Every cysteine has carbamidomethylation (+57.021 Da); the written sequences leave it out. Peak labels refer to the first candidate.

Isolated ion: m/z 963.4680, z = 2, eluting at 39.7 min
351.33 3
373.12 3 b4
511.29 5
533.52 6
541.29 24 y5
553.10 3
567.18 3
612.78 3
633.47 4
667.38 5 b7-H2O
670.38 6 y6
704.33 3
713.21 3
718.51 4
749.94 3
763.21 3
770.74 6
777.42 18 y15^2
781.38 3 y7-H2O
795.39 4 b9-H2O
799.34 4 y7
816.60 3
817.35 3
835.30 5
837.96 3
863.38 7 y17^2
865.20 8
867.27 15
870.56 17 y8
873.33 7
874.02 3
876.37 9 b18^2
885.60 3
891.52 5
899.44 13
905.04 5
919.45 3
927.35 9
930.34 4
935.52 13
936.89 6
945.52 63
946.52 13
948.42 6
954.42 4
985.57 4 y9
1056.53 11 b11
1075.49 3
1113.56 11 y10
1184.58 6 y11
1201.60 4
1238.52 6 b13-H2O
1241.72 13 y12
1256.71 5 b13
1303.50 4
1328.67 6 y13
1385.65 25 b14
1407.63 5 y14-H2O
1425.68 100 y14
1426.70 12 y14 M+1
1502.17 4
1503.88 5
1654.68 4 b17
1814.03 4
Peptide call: ISGDKPSGAQDAEEPTAPR
Confidence: 0.99
Mods: none
Elemental formula: C79H128N24O32
Mass error: +4.6 ppm
Intensity explained: 53%
Bond coverage: 14 of 18
Observed mass: 1924.921 Da
Stretches of unproven order: I1-S2, G3-D4, P15-A17

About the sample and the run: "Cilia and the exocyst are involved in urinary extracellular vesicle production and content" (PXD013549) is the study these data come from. The origin of the sample is Canis lupus familiaris. Sample details: strain: MDCK; material: extracellular vesicles from conditioned medium; medium: MEM with 5% exosome-depleted FBS; extract: ultracentrifugation pellet, tryptic digest. Enzymatic digestion was performed using trypsin. MS used: LTQ Orbitrap Elite. The fragment scans are low resolution (about ±0.5 m/z).